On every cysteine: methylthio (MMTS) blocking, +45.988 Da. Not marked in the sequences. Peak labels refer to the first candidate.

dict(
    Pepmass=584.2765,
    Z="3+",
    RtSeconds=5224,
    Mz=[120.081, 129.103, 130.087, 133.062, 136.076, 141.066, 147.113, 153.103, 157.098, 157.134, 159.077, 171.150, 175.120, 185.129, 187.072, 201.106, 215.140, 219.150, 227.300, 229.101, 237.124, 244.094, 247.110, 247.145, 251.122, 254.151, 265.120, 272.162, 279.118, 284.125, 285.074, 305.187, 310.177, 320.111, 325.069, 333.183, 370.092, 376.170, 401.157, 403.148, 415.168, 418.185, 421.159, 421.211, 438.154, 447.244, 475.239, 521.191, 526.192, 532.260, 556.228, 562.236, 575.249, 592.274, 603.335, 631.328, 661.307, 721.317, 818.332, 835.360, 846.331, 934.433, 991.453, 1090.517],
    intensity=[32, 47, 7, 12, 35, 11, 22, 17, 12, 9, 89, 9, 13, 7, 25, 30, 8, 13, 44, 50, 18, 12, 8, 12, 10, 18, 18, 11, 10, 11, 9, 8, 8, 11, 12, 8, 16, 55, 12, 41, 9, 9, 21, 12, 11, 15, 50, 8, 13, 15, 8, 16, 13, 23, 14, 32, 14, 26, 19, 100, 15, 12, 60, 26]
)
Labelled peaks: 147.113: y1 +K, 310.177: y2 +Y, 592.274: y4 +H[Oxidation]E, 721.317: y5 +E, 835.360: y6 +N, 418.185: y6++, 934.433: y7 +V, 991.453: y8 +G, 1090.517: y9 +V, 187.072: b2 +DA, 284.125: b3 +P, 415.168: b4 +M, 562.236: b5 +F, 661.307: b6 +V, 129.103: y1-H2O, 130.087: y1-NH3, 421.211: y3-H2O, 575.249: y4-NH3, 818.332: y6-NH3, 159.077: a2, 157.098: internal VG, 201.106: internal PM-CO, 219.150: internal FV-CO, 229.101: internal PM, 244.094: internal NE, 247.145: internal FV, 251.122: internal MF-CO, 279.118: internal MF, 376.170: internal PMF, 475.239: internal PMFV, 526.192: internal NEH[Oxidation]E, 631.328: internal PMFVVG, 120.081: imm F, 136.076: imm Y
Candidates, best first:
  DAPMFVVGVNEH[Oxidation]EYK (0.75)
  something unlisted (0.25)
Measured neutral mass: 1749.808 Da

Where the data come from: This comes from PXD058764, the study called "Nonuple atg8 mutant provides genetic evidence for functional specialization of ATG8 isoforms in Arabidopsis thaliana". Derived from Arabidopsis thaliana. Experimental condition: strain: Col-0; material: seedlings, 7-day-old; extract: streptavidin pull-down of biotinylated proteins, on-bead trypsin digest. The digesting enzyme was trypsin. Recorded with HCD fragmentation (instrument: Orbitrap Exploris 480).